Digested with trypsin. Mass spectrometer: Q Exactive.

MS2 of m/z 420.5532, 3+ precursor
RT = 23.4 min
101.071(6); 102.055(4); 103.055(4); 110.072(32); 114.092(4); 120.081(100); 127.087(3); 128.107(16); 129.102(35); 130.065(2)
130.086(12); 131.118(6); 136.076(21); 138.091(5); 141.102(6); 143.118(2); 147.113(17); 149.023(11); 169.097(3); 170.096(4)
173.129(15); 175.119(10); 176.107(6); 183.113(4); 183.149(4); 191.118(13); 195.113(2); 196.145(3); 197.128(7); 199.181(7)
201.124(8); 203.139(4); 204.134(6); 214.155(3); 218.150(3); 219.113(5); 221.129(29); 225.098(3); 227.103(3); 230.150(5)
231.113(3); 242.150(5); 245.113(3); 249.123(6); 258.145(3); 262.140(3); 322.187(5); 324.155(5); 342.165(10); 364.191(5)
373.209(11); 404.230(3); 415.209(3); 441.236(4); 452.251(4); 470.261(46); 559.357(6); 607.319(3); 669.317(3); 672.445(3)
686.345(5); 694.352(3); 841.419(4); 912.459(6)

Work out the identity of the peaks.
y1 147.113, y3 373.209, y4 470.261, y5 607.319, y6 694.352, y7 841.419, y8 912.459, b2 201.124, y1-H2O 129.102, y1-NH3 130.086, y2-H2O 258.145, y4-H2O 452.251, b2-H2O 183.113, a2 173.129, internal FA-CO 191.118, internal PP 195.113, internal FA 219.113, internal TF-CO 221.129, internal SH 225.098, internal PE 227.103, internal TF-H2O 231.113, internal TF 249.123, internal PPE 324.155, E immonium 102.055, H immonium 110.072, F immonium 120.081

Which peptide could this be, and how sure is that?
{"VTFAFSHPPEK": "99%"}

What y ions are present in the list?
y1, y3, y4, y5, y6, y7 and y8.

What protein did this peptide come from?
Adhesion G protein-coupled receptor E5 (ADGRE5, F6T9B3), residues 502 to 512.